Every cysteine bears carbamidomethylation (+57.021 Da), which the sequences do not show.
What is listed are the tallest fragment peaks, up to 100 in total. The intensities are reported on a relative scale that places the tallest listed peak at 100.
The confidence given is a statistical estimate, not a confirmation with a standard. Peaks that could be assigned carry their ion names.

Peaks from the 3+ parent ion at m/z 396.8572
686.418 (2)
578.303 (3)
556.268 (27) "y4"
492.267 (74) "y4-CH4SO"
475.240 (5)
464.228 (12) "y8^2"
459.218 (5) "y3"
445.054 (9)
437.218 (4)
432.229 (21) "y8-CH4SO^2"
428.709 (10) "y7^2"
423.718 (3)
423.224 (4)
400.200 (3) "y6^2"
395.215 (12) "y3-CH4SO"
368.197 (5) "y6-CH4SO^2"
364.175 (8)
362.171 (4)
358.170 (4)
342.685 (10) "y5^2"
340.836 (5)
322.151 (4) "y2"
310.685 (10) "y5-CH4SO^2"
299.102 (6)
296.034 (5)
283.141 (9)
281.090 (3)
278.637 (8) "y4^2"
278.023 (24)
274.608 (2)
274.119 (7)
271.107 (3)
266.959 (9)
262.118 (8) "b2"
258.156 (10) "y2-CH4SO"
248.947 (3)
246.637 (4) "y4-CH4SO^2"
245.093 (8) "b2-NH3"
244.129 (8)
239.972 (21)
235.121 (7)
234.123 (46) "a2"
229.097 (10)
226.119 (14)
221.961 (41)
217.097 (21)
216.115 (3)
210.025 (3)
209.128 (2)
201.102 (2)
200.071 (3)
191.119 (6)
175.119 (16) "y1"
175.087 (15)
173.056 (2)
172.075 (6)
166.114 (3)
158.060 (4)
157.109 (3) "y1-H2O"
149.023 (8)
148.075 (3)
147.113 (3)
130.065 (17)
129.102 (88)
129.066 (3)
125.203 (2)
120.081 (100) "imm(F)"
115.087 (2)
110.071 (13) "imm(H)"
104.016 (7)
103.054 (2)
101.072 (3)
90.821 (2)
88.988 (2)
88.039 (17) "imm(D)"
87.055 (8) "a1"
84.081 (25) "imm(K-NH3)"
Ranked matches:
1. NFAGDKPHM[+15.9949]R (99%)
Modified residues: oxidation on M9 | Formula: C50H77N17O15S | Monoisotopic mass: 1187.5506 Da | Precursor error: -0.7 ppm | Cleavages seen: 8 of 9

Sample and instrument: The digestion used trypsin. How were the spectra acquired? On Q Exactive, using HCD.